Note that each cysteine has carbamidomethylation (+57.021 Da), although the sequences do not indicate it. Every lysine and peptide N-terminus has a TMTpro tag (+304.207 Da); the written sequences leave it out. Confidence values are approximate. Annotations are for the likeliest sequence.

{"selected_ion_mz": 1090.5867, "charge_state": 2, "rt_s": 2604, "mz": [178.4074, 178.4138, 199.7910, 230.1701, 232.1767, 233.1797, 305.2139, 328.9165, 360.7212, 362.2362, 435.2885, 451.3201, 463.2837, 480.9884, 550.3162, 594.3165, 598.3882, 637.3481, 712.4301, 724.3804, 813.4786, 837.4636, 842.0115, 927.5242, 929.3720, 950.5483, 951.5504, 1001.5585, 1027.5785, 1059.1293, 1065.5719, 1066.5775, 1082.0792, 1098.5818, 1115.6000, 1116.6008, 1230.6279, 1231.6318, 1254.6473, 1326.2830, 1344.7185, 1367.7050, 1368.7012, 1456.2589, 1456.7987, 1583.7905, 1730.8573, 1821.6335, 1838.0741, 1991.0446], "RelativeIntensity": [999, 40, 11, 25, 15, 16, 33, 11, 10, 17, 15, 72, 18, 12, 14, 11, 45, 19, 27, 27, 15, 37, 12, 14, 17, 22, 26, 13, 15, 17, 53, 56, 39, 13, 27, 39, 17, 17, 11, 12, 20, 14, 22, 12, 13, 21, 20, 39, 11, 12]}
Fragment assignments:
m/z 451.3201: y1 +K
m/z 598.3882: y2 +F
m/z 712.4301: y3 +N
m/z 813.4786: y4 +T
m/z 927.5242: y5 +N
m/z 1115.6000: y7 +ST
m/z 1230.6279: y8 +D
m/z 1456.7987: y10 +LL
m/z 362.2362: b1 +G
m/z 463.2837: b2 +T
m/z 550.3162: b3 +S
m/z 637.3481: b4 +S
m/z 724.3804: b5 +S
m/z 837.4636: b6 +L
m/z 950.5483: b7 +L
m/z 1065.5719: b8 +D
m/z 1367.7050: b11 +STN
m/z 1098.5818: y7-NH3
m/z 435.2885: a2
m/z 1082.0792: prec-NH3(2+)
m/z 305.2139: tag ion
m/z 951.5504: b7 iso1
m/z 1066.5775: b8 iso1
m/z 1231.6318: y8 iso1
m/z 1368.7012: b11 iso1
Best hit: GTSSSLLDSTNTNFK
Estimated probability: 0.99
Elemental formula: C81[13C]14H156N20[15N]4O33 | Precursor error: -1.3 ppm | Explained intensity: 32% | Bonds covered: 13 of 14 | Taxon: Homo sapiens | Precursor neutral mass: 2179.159 Da | Peptide ends: one end was not made by the enzyme

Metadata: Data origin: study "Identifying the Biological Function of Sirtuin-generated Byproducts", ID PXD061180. Derived from Homo sapiens. Experimental condition: strain: HCT116; material: cell lysate; extract: soluble fraction after 48-58 °C heat gradient; multiplexed treatments: water control, O-acetyl-ADP-ribose, ADP-ribose, nicotinamide, NAD, AMP (1 mM each). Peptides were generated by digestion with trypsin. Acquired on Orbitrap Fusion Lumos with HCD.